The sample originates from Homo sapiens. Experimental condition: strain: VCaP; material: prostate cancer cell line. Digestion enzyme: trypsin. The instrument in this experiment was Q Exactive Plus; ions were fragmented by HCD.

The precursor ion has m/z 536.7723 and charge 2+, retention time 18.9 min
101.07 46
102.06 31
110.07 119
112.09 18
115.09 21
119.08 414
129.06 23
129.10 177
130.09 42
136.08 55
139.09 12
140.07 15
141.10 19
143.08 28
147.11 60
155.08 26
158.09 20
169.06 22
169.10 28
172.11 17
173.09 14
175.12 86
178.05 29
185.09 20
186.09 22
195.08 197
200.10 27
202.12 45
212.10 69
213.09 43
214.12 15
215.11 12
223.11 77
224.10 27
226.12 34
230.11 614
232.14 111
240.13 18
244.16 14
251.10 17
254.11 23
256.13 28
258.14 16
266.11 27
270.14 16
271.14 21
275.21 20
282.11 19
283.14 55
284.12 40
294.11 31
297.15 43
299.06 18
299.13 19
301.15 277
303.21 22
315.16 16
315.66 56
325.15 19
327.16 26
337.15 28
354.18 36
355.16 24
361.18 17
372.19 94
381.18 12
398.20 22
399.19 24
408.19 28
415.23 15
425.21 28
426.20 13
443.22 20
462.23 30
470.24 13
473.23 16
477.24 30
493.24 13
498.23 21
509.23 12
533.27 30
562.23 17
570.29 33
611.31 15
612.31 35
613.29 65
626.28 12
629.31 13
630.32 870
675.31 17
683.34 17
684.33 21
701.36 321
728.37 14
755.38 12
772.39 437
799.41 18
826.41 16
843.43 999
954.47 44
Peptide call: TQAAAPATEGR
Confidence: 99%
Modifications: none; Error: -0.8 ppm; Intensity explained: 71%; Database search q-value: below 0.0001; Protein: Rho GTPase-activating protein 6 (ARHGAP6, O43182); Protein positions: 800-810; Organism: Homo sapiens; Stretches of unproven order: T1-Q2
Fragment annotation:
175.12  y1 +R
232.14  y2 +G
361.18  y3 +E
462.23  y4 +T
533.27  y5 +A
630.32  y6 +P
315.66  y6 2+
701.36  y7 +A
772.39  y8 +A
843.43  y9 +A
230.11  b2 +TQ
301.15  b3 +A
372.19  b4 +A
443.22  b5 +A
611.31  b7 +PA
158.09  y1-NH3
215.11  y2-NH3
612.31  y6-H2O
613.29  y6-NH3
683.34  y7-H2O
684.33  y7-NH3
826.41  y9-NH3
954.47  y10-NH3
477.24  y10-H2O 2+
212.10  b2-H2O
213.09  b2-NH3
283.14  b3-H2O
284.12  b3-NH3
354.18  b4-H2O
355.16  b4-NH3
425.21  b5-H2O
202.12  a2
415.23  a5
115.09  AA-CO internal
141.10  AP-CO internal
143.08  AA internal
155.08  AT-H2O internal
169.10  AP internal
172.11  QA-CO internal
173.09  AT internal
200.10  QA internal
214.12  AAA internal
240.13  AAP internal
270.14  PAT internal
271.14  QAA internal
399.19  PATE internal
101.07  Imm-Q
102.06  Imm-E
112.09  Imm-R-NH3